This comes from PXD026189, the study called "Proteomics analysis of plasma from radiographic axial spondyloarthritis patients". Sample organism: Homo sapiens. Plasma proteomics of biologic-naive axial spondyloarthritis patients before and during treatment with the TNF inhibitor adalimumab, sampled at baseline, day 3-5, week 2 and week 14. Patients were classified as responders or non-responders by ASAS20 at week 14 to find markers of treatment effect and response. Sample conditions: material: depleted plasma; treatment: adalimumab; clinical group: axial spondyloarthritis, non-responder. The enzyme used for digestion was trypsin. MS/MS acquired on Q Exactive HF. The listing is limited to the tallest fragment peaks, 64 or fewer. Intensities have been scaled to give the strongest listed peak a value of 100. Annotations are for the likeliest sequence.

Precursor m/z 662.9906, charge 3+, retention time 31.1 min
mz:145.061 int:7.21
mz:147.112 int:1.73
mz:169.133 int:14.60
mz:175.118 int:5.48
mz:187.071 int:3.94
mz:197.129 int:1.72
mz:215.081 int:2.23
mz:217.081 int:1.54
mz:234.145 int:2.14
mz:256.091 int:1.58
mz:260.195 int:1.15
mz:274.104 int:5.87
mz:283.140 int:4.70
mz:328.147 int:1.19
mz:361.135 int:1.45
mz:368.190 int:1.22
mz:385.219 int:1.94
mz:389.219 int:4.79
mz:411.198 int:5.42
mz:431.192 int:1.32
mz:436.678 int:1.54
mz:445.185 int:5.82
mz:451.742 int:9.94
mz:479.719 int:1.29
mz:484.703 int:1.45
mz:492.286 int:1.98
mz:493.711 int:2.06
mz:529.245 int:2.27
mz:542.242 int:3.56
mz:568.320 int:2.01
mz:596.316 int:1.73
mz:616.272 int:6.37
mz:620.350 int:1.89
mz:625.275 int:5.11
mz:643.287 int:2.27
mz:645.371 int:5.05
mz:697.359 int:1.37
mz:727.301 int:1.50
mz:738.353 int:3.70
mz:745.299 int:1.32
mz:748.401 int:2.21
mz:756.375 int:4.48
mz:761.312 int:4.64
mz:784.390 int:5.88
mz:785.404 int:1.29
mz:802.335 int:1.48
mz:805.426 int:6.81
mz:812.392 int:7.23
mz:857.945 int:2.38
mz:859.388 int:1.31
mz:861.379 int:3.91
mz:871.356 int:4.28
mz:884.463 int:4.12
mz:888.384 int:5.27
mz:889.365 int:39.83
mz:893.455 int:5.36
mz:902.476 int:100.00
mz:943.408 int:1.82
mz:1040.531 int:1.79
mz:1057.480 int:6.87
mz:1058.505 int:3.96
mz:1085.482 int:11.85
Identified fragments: {"147.112": "y1 +K", "260.195": "y2 +L", "492.286": "y4 +MT", "620.350": "y5 +Q", "748.401": "y6 +Q", "805.426": "y7 +G", "902.476": "y8 +P", "451.742": "y8++", "145.061": "b2 +SG", "274.104": "b3 +Q(+0.98)", "361.135": "b4 +S", "761.312": "b7 +EDR", "889.365": "b8 +Q", "445.185": "b8++", "493.711": "b9++ +P", "1085.482": "b10 +V", "884.463": "y8-H2O", "256.091": "b3-H2O", "871.356": "b8-H2O", "436.678": "b8-NH3++", "484.703": "b9-H2O++", "169.133": "int(PV-CO)", "187.071": "int(GQ(+0.98))", "197.129": "int(PV)", "217.081": "int(Q(+0.98)S)", "283.140": "int(PGQ)", "411.198": "int(PGQQ)", "542.242": "int(PGQQM)", "643.287": "int(PGQQMT)"}
Candidate: SGQ(+0.98)SEDRQPVPGQQMTLK
Est. probability: 0.95
Alternative assignments: -
Modifications: deamidation on Q3 | Elemental formula: C81H135N25O31S | Explained intensity: 71% | Bonds covered: 13 of 17 | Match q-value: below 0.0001 | Protein: Complement C3 (C3, P01024) | Protein's organism: Homo sapiens | Neutral mass: 1985.950 Da